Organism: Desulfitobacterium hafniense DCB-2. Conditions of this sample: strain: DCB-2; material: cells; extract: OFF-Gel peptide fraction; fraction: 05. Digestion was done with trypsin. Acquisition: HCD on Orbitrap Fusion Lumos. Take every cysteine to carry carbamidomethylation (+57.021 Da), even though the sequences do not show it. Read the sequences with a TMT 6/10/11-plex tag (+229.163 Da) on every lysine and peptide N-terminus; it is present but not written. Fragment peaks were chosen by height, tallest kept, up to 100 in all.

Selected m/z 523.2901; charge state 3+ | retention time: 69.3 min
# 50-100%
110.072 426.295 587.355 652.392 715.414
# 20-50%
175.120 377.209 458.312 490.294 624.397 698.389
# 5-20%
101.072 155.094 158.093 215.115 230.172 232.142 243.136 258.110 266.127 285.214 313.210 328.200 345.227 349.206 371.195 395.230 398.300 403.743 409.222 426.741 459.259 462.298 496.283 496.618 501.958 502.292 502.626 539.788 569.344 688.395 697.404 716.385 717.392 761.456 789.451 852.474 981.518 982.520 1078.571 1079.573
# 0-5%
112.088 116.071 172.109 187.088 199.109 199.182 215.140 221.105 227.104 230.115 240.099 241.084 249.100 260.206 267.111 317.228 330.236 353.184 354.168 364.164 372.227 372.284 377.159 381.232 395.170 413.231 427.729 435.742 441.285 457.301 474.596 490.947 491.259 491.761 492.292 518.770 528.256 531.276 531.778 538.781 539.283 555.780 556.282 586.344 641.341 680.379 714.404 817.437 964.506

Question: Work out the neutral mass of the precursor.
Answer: With 1.00728 as the proton mass, (m/z − 1.00728) × 3 = 1566.848 Da.

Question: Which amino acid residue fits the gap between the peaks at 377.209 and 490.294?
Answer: The gap amounts to 113.085; the matching residue is leucine or isoleucine (L/I) at residue mass 113.084.

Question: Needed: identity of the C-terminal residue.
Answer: R, arginine.

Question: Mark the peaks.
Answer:
  175.120 y1 +R
  232.142 y2 +G
  345.227 y3 +L
  458.312 y4 +L
  587.355 y5 +E
  715.414 y6 +Q
  852.474 y7 +H
  426.741 y7++
  1078.571 y9 +PE
  539.788 y9++
  377.209 b1 +M[Oxidation]
  490.294 b2 +L
  716.385 b4 +PE
  981.518 b6 +HQ
  491.259 b6++
  555.780 b7++ +E
  158.093 y1-NH3
  215.115 y2-NH3
  328.200 y3-NH3
  441.285 y4-NH3
  569.344 y5-H2O
  697.404 y6-H2O
  698.389 y6-NH3
  349.206 y6-H2O++
  531.276 y9-NH3++
  426.295 b2-CH4SO
  652.392 b4-CH4SO
  789.451 b5-CH4SO
  462.298 a2
  688.395 a4
  501.958 precursor-CH4SO+++
  199.109 int. PE-CO
  215.140 int. EL-CO
  227.104 int. PE
  230.115 int. QE-CO
  240.099 int. QE-H2O
  243.136 int. EL
  249.100 int. EH-H2O
  258.110 int. QE
  266.127 int. HQ
  267.111 int. EH
  353.184 int. QEL-H2O
  364.164 int. PEH
  371.195 int. QEL
  377.159 int. EHQ-H2O
  395.170 int. EHQ
  101.072 Imm-Q
  110.072 Imm-H
  112.088 Imm-R-NH3
  230.172 tag ion
  491.761 b6++ M+1
  502.292 precursor-CH4SO+++ M+1
  502.626 precursor-CH4SO+++ M+2
  531.778 y9-NH3++ M+1
  556.282 b7++ M+1
  982.520 b6 M+1
  1079.573 y9 M+1

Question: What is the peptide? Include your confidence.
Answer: M[Oxidation]LPEHQELLGR (prob. 99%)

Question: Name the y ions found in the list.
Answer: y1, y2, y3, y4, y5, y6, y7 and y9.

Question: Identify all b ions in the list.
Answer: b1, b2, b4, b6 and b7.